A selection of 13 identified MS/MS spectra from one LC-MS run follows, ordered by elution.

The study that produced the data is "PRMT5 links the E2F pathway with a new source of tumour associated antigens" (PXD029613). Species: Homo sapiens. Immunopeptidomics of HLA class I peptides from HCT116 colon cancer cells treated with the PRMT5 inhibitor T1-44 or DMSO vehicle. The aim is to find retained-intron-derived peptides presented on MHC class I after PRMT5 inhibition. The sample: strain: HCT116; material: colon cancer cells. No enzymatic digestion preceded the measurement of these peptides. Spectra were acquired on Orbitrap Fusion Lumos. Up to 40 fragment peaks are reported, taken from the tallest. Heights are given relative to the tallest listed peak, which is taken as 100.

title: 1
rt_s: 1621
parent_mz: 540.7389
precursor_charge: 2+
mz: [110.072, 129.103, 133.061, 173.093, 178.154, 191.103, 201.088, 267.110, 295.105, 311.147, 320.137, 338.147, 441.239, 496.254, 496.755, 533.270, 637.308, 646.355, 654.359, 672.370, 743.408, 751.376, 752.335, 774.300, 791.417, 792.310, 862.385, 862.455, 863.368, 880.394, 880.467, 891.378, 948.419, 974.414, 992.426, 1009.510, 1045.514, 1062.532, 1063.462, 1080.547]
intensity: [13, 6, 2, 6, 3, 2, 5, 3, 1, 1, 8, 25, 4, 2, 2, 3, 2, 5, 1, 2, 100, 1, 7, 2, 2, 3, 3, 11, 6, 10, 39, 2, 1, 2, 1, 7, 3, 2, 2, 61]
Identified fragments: y1+ = 133.061 | y5+ = 637.308 | y6+ = 752.335 | y7+ = 880.394 | b2+ = 201.088 | b8+ = 948.419 | y7-H2O+ = 862.385 | y7-NH3+ = 863.368 | a2+ = 173.093
First choice: AEQDNRFSN
Assignment confidence: 90%
Backbone bonds with an ion: 4 of 8
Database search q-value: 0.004
Species: Homo sapiens
Probable co-eluting peptide: AEHPLSRAEA/2 at m/z 540.78, with b3+ = 338.147 | y5+ = 533.270 | y6+ = 646.355 | y7+ = 743.408 | b7+ = 791.417 | b8+ = 862.455 | y8+ = 880.467 | y9+ = 1009.510

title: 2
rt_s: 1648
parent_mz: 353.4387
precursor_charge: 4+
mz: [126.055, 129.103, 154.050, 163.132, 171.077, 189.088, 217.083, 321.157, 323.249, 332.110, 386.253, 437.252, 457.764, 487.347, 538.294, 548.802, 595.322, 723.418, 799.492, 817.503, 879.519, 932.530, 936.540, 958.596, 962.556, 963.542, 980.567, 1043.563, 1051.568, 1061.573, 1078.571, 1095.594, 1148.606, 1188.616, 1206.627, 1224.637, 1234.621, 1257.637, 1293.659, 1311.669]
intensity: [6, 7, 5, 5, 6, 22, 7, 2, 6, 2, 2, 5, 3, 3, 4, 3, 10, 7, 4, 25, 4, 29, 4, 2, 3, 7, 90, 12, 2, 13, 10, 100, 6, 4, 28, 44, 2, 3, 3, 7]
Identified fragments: y3+ = 437.252 | y5+ = 595.322 | y6+ = 723.418 | y7+ = 879.519 | y8+ = 980.567 | y9+ = 1095.594 | y10+ = 1224.637 | y11+ = 1311.669 | y2-NH3+ = 321.157 | y8-H2O+ = 962.556 | y8-NH3+ = 963.542 | y9-NH3+ = 1078.571 | y10-H2O+ = 1206.627 | y11-H2O+ = 1293.659 | internal SE-CO = 189.088 | internal SE = 217.083 | internal SED = 332.110 | internal TRK = 386.253
First choice: VSEDTRKGTVRY
Assignment confidence: 99%
Backbone bonds with an ion: 8 of 11
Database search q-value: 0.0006
Species: Homo sapiens

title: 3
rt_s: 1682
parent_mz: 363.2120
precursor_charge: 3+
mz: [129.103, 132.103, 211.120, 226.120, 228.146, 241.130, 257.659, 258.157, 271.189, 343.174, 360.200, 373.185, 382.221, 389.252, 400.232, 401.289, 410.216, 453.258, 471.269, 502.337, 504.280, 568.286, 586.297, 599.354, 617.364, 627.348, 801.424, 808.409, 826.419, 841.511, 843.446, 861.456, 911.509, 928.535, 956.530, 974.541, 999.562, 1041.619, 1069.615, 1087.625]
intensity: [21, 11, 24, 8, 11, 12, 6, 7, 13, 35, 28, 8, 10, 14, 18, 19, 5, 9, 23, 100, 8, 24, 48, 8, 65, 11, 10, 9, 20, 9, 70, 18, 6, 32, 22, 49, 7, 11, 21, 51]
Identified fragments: y1+ = 132.103 | y3+ = 401.289 | y4+ = 502.337 | y5+ = 617.364 | b2+ = 228.146 | b3+ = 343.174 | b4+ = 471.269 | b5+ = 586.297 | b7+ = 843.446 | b8+ = 956.530 | y5-H2O+ = 599.354 | y8-NH3+ = 999.562 | b2-NH3+ = 211.120 | b4-H2O+ = 453.258 | b5-H2O+ = 568.286 | b7-NH3+ = 826.419 | a8+ = 928.535 | precursor+ = 1087.625 | internal TR = 258.157 | internal DTR = 373.185 | internal RDK = 400.232
First choice: ARDKDTRIL
Assignment confidence: 99%
Backbone bonds with an ion: 7 of 8
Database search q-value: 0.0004
Species: Homo sapiens

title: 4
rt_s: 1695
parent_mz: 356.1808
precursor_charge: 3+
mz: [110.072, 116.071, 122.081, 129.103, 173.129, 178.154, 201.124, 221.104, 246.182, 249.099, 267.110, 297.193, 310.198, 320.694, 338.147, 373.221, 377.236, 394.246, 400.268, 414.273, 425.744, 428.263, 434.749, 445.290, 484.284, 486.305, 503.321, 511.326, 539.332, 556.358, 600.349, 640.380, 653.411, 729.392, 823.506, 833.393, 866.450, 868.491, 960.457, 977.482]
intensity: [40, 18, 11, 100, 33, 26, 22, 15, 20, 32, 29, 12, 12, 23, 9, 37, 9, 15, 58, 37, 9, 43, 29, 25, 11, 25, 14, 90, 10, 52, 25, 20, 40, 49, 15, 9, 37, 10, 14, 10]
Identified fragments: y1+ = 116.071 | y3+ = 373.221 | y4+ = 486.305 | y5+ = 600.349 | y6+ = 729.392 | y7+ = 866.450 | b3+ = 338.147 | y8-H2O+ = 977.482 | b7-NH3+ = 833.393 | Imm-H = 110.072
First choice: AEHENLRTP
Assignment confidence: 99%
Backbone bonds with an ion: 6 of 8
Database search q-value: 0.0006
Species: Homo sapiens

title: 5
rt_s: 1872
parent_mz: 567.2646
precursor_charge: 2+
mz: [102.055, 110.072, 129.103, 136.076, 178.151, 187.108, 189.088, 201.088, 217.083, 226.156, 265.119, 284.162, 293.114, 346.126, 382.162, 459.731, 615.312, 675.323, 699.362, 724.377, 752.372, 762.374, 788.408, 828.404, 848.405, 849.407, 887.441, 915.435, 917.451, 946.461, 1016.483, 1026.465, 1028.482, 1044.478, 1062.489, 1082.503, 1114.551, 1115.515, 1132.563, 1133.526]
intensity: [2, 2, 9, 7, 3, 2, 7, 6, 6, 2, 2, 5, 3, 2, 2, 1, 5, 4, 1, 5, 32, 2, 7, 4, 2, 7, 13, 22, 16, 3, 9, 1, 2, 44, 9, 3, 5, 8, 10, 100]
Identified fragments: y3+ = 382.162 | y5+ = 675.323 | y6+ = 788.408 | y7+ = 917.451 | b2+ = 217.083 | b3+ = 346.126 | b5+ = 615.312 | b6+ = 752.372 | b7+ = 915.435 | b8+ = 1044.478 | y2-H2O+ = 201.088 | y8-H2O+ = 1028.482 | b8-H2O+ = 1026.465 | a2+ = 189.088 | a6+ = 724.377 | a7+ = 887.441 | a8+ = 1016.483 | precursor+ = 1133.526 | internal YE-CO = 265.119 | internal YE = 293.114 | Imm-E = 102.055 | Imm-H = 110.072 | Imm-Y = 136.076
First choice: SEELRHYEA
Assignment confidence: 99%
Backbone bonds with an ion: 7 of 8
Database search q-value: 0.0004
Species: Homo sapiens

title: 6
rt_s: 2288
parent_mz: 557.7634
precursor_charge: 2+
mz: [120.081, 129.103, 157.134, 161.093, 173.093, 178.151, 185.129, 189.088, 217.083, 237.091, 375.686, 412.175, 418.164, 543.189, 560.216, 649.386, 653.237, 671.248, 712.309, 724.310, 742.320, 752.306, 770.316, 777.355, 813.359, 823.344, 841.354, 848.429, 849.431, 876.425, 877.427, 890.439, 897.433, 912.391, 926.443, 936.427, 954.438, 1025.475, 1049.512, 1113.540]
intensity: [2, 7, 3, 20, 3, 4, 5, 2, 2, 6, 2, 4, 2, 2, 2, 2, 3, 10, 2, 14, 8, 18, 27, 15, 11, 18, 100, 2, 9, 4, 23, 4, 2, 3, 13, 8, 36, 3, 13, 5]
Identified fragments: y2+ = 161.093 | b4+ = 543.189 | b5+ = 671.248 | b6+ = 770.316 | b7+ = 841.354 | b8+ = 954.438 | b9+ = 1025.475 | b5-H2O+ = 653.237 | b6-H2O+ = 752.306 | b7-CH4SO+ = 777.355 | b7-H2O+ = 823.344 | b7-H2O++ = 412.175 | b8-CH4SO+ = 890.439 | b8-H2O+ = 936.427 | a6+ = 742.320 | a7+ = 813.359 | a8+ = 926.443 | internal AI-CO = 157.134 | internal AI = 185.129
First choice: EEM(+15.99)HQVAIAA
Assignment confidence: 99%
Backbone bonds with an ion: 6 of 9
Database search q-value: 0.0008
Species: Homo sapiens

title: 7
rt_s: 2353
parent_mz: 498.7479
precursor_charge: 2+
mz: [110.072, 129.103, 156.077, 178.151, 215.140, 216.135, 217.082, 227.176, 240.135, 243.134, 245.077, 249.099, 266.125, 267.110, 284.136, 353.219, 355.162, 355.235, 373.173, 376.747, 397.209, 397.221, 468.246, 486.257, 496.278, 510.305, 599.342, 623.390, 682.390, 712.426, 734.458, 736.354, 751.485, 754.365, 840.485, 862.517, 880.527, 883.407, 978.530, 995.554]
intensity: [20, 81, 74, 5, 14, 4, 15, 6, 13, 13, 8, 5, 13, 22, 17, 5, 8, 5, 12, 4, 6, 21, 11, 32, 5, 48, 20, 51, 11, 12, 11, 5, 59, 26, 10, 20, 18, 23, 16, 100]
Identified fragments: y3+ = 397.209 | y4+ = 496.278 | y6+ = 754.365 | y7+ = 883.407 | b2+ = 243.134 | y6-H2O+ = 736.354 | a2+ = 215.140
First choice: IEEEVSKY
Assignment confidence: 90%
Backbone bonds with an ion: 4 of 7
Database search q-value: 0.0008
Species: Homo sapiens
Probable co-eluting peptide: DEKILIQH/2 at m/z 498.28, with y1+ = 156.077 | b2+ = 245.077 | y2+ = 284.136 | b3+ = 373.173 | y3+ = 397.221 | b4+ = 486.257 | y4+ = 510.305 | b5+ = 599.342 | y5+ = 623.390 | b6+ = 712.426 | y6+ = 751.485 | b7+ = 840.485 | y7+ = 880.527

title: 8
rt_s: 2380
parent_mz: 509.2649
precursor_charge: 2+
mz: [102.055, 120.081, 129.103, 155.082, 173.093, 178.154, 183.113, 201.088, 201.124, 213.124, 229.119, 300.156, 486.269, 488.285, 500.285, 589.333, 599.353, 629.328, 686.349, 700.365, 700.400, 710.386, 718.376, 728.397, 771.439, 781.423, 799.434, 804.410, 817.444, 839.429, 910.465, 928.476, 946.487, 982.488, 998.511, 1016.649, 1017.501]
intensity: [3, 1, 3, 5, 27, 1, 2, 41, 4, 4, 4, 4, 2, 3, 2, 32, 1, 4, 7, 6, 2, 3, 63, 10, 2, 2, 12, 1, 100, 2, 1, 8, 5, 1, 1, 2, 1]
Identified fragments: y4+ = 488.285 | y5+ = 589.333 | y6+ = 718.376 | y7+ = 817.444 | y8+ = 946.487 | b2+ = 201.088 | b3+ = 300.156 | b6+ = 686.349 | b7+ = 799.434 | b8+ = 928.476 | y6-H2O+ = 700.365 | b7-H2O+ = 781.423 | b8-H2O+ = 910.465 | a2+ = 173.093 | a7+ = 771.439 | internal EV-CO = 201.124 | internal EV = 229.119 | internal VETR = 486.269 | internal ETRI = 500.285 | Imm-E = 102.055
First choice: AEVETRIEA
Assignment confidence: 99%
Backbone bonds with an ion: 8 of 8
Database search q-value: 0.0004
Species: Homo sapiens

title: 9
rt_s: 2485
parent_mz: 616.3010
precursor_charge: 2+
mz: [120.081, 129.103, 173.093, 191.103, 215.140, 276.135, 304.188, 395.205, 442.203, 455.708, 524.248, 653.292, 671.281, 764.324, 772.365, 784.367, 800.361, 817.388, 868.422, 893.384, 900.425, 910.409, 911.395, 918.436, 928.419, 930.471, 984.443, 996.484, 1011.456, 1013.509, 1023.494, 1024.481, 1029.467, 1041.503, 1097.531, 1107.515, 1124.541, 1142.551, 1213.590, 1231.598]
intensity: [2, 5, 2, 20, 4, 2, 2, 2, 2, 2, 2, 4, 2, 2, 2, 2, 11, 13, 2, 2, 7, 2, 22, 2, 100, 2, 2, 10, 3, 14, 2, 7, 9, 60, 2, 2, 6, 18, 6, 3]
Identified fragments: y2+ = 191.103 | y3+ = 304.188 | b3+ = 395.205 | b4+ = 524.248 | b5+ = 653.292 | b6+ = 800.361 | b7+ = 928.419 | b8+ = 1041.503 | b9+ = 1142.551 | y2-H2O+ = 173.093 | b7-H2O+ = 910.409 | b7-NH3+ = 911.395 | b7-H2O++ = 455.708 | b8-H2O+ = 1023.494 | b8-NH3+ = 1024.481 | b9-H2O+ = 1124.541 | a6+ = 772.365 | a7+ = 900.425 | a8+ = 1013.509 | precursor+ = 1231.598 | internal IT = 215.140 | internal FQ = 276.135 | Imm-F = 120.081
First choice: KEHEEFQITA
Assignment confidence: 99%
Backbone bonds with an ion: 7 of 9
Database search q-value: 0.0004
Species: Homo sapiens

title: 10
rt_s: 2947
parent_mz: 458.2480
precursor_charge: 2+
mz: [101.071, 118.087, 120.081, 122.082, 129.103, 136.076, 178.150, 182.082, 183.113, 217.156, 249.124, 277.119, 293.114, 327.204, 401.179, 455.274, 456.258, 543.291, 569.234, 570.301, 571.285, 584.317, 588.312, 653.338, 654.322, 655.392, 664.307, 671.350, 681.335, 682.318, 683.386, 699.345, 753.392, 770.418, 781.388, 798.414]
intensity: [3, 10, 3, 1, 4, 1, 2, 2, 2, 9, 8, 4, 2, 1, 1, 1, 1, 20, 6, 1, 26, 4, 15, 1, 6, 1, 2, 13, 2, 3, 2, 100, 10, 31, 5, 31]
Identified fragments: y1+ = 118.087 | y2+ = 217.156 | b3+ = 401.179 | b5+ = 571.285 | b6+ = 699.345 | b7+ = 798.414 | y3-H2O+ = 327.204 | b6-H2O+ = 681.335 | b6-NH3+ = 682.318 | b7-NH3+ = 781.388 | a5+ = 543.291 | a6+ = 671.350 | a7+ = 770.418 | internal RGIQ = 455.274 | internal ERGI = 456.258 | Imm-Q = 101.071
First choice: DERGIQVV
Assignment confidence: 98%
Backbone bonds with an ion: 4 of 7
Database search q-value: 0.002
Species: Homo sapiens

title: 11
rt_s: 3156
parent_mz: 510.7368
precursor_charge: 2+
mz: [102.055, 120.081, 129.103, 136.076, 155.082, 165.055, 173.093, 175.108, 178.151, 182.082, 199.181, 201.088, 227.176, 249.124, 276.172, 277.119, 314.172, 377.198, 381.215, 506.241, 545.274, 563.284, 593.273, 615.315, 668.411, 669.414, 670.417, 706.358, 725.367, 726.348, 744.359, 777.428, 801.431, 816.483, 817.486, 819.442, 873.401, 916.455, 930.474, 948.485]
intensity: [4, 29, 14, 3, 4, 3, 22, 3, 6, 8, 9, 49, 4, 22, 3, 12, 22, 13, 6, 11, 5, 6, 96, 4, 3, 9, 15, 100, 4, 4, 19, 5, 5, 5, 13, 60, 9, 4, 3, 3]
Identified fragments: y1+ = 182.082 | y3+ = 381.215 | y5+ = 615.315 | y6+ = 744.359 | y7+ = 873.401 | b2+ = 277.119 | y6-H2O+ = 726.348 | a2+ = 249.124 | Imm-E = 102.055 | Imm-F = 120.081 | Imm-Y = 136.076
First choice: FEESFKAY
Assignment confidence: 99%
Backbone bonds with an ion: 5 of 7
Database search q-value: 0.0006
Species: Homo sapiens
Probable co-eluting peptide: AEILSEMRA/2 at m/z 510.26, with b2+ = 201.088 | b3+ = 314.172 | y3+ = 377.198 | y4+ = 506.241 | y5+ = 593.273 | y6+ = 706.358 | y7+ = 819.442 | b8+ = 930.474 | y8+ = 948.485

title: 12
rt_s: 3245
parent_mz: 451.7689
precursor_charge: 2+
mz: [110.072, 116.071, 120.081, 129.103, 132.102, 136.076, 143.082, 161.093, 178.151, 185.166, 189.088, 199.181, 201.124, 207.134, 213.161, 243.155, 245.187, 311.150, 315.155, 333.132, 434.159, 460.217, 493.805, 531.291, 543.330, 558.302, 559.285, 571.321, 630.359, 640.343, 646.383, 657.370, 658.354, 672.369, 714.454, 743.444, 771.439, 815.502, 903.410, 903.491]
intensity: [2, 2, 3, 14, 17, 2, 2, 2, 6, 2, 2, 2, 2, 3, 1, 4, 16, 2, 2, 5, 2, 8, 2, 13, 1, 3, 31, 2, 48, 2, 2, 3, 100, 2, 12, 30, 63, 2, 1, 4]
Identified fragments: y1+ = 132.102 | y2+ = 245.187 | y6+ = 714.454 | y7+ = 815.502 | b2+ = 189.088 | b4+ = 460.217 | b5+ = 559.285 | b6+ = 658.354 | b7+ = 771.439 | b6-H2O+ = 640.343 | a2+ = 161.093 | a5+ = 531.291 | a6+ = 630.359 | a7+ = 743.444 | internal VL-CO = 185.166 | internal VL = 213.161
First choice: STDRVVLI
Assignment confidence: 99%
Backbone bonds with an ion: 6 of 7
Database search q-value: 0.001
Species: Homo sapiens

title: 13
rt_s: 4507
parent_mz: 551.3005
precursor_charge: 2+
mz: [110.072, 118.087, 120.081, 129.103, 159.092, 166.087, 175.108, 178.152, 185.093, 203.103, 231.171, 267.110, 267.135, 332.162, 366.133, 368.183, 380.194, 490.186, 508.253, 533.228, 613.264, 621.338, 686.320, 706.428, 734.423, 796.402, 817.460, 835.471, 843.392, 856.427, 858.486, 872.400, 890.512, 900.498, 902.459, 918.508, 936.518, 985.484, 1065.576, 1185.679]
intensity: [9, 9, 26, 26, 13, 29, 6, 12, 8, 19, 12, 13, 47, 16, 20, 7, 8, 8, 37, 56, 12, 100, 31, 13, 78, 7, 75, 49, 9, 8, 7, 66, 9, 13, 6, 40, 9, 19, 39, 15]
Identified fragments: y1+ = 166.087 | y2+ = 267.135 | y3+ = 368.183 | b2+ = 267.110 | b3+ = 380.194 | b4+ = 508.253 | b5+ = 621.338 | b6+ = 734.423 | b7+ = 835.471 | b8+ = 936.518 | b7-H2O+ = 817.460 | b8-H2O+ = 918.508 | a6+ = 706.428 | internal TT-CO = 175.108 | internal TT-H2O = 185.093 | internal TT = 203.103 | Imm-H = 110.072 | Imm-F = 120.081
First choice: HELQLLTTF
Assignment confidence: 99%
Backbone bonds with an ion: 7 of 8
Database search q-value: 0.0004
Species: Homo sapiens